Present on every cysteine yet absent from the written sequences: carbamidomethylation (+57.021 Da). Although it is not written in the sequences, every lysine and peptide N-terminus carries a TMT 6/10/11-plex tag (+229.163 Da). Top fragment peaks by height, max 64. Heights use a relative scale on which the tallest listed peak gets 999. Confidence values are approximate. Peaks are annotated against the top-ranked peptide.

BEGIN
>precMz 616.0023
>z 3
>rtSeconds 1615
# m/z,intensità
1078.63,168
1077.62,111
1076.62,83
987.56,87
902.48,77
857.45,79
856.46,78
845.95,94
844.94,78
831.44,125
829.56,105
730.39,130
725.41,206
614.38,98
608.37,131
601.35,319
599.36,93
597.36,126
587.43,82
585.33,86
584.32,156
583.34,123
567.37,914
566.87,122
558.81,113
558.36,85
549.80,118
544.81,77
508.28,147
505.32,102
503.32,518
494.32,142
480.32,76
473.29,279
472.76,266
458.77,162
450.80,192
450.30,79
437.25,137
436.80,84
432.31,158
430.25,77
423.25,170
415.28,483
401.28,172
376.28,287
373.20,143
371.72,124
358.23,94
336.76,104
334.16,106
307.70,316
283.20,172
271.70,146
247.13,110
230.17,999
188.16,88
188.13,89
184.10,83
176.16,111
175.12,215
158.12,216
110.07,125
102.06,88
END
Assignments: 102.06 is E immonium; 230.17 is whole tag; 307.70 is b3++; 371.72 is b4++; 376.28 is y1; 437.25 is b5++; 472.76 is b6++; 473.29 is y2; 508.28 is b7++; 549.80 is b8-H2O++; 558.81 is b8++; 583.34 is y3-H2O; 584.32 is y3-NH3; 597.36 is b3-NH3; 601.35 is y3; 614.38 is b3; 725.41 is b4-NH3; 730.39 is y4; 831.44 is y5; 856.46 is b5-NH3; 902.48 is y6
Proposed peptides:
- IRDQMAATEQD(-18.01)K	90%
Mods: dehydration on D11 | Calculated monoisotopic mass: 1844.9820 Da | Error: +1.6 ppm | Share of listed intensity explained: 39% | Source protein: Sarcoplasmic/endoplasmic reticulum calcium ATPase 1 (Atp2a1, Q8R429) | Residues: 235-246 | Protein's organism: Mus musculus | Neutral mass: 1844.985 Da

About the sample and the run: The sample originates from Mus musculus. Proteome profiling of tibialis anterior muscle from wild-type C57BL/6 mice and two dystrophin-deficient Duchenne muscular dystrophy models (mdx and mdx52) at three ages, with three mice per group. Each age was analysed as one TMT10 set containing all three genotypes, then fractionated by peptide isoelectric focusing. Experimental condition: strain: C57BL/6 background; material: tibialis anterior muscle; health: mixed: healthy and Duchenne muscular dystrophy models; time: 80 weeks of age; multiplexed genotypes: wild type, mdx, mdx52 (3 mice each); fraction: IEF fraction 56. The digesting enzyme was trypsin. Mass spectrometer: Q Exactive. Fragmentation method: HCD.